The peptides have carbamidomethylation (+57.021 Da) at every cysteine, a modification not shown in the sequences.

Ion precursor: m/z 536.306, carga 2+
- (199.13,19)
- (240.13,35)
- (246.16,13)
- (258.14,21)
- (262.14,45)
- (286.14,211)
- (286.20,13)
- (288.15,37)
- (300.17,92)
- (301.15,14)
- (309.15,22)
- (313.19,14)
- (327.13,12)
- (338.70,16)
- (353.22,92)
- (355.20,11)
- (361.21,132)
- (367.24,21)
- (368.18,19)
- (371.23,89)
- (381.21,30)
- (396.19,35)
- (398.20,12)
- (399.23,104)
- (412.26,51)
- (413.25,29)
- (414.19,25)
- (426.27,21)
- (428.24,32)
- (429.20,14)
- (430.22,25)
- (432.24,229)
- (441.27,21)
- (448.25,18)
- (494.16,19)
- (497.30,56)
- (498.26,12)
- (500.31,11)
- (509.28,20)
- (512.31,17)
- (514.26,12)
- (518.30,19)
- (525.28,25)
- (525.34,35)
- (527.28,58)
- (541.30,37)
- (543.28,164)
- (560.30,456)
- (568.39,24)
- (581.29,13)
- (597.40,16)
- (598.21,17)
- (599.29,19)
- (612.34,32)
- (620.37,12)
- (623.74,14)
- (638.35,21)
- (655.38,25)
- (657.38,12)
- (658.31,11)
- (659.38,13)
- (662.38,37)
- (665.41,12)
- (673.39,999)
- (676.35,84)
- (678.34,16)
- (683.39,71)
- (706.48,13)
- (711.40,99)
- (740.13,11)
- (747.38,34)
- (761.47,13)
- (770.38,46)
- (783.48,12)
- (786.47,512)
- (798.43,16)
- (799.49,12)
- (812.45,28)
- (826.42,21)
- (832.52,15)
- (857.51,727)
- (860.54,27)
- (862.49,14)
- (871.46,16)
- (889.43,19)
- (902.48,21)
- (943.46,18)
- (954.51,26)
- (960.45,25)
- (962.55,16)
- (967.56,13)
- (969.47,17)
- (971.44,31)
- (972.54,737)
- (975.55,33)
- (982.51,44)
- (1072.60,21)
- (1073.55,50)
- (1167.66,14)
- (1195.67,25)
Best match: VDALIQAVDK 99%
Modified residues: none; Chemical formula: C47H82N12O16; Matched intensity: 69%; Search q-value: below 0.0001; Protein match: Bifunctional purine biosynthesis protein PurH (purH, A0A1M5GMY3); Observed mass: 1070.597 Da; Order not shown by the fragments: D9-K10
What each peak is: 262.14 is y2; 361.21 is y3; 432.24 is y4; 560.30 is y5; 673.39 is y6; 786.47 is y7; 857.51 is y8; 972.54 is y9; 286.14 is b3; 399.23 is b4; 512.31 is b5; 711.40 is b7; 543.28 is y5-NH3; 655.38 is y6-H2O; 381.21 is b4-H2O; 258.14 is a3; 313.19 is int(IQA); 412.26 is int(IQAV); 426.27 is int(ALIQ)

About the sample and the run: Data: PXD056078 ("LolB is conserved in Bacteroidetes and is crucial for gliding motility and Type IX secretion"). Species of origin: Flavobacterium johnsoniae. For digestion, trypsin was used. Recorded on timsTOF Pro.